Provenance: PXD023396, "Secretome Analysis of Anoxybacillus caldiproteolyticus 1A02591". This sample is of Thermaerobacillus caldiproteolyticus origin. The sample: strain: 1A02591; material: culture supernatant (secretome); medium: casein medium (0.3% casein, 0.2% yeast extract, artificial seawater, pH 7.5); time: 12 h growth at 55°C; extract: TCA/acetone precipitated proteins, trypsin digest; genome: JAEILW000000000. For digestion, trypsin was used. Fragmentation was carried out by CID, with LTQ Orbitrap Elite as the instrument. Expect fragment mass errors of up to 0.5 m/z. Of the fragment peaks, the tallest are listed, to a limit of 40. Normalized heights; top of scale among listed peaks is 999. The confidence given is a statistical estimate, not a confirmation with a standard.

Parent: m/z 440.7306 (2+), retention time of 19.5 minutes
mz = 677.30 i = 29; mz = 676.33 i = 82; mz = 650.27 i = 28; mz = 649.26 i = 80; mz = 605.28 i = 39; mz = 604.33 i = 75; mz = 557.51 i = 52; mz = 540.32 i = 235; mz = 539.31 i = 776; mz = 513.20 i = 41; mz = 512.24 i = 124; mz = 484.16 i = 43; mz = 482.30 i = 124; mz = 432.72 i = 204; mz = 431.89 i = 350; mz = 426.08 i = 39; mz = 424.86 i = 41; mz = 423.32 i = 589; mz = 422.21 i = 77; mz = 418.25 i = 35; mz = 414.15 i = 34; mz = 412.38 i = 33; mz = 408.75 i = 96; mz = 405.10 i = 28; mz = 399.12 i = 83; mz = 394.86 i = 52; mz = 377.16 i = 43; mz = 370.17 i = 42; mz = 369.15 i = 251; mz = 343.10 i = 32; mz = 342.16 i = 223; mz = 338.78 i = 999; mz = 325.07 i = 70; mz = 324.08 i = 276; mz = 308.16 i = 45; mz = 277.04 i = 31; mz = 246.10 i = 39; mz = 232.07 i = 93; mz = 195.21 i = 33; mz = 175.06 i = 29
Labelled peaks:
175.06,y1 +R
232.07,y2 +G
369.15,y3 +H
482.30,y4 +I
539.31,y5 +G
676.33,y6 +H
338.78,y6^2+
342.16,b3 +GFH
399.12,b4 +G
512.24,b5 +I
649.26,b6 +H
324.08,b3-H2O
431.89,precursor-H2O^2+
370.17,y3 iso1
513.20,b5 iso1
540.32,y5 iso1
650.27,b6 iso1
677.30,y6 iso1
Putative peptide: GFHGIHGR (confident)
Chemical formula: C39H57N15O9
Theoretical neutral mass: 879.4464 Da
Explained intensity: 69%
Backbone bonds with an ion: 6 of 7
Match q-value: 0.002
From protein: 2-oxoglutarate ferredoxin oxidoreductase subunit beta (HNR31_003390, A0A7V9Z9I2)
Protein positions: 62-69
Observed mass: 879.447 Da
Cleavage: one end was not made by the enzyme
Stretches of unproven order: G1-F2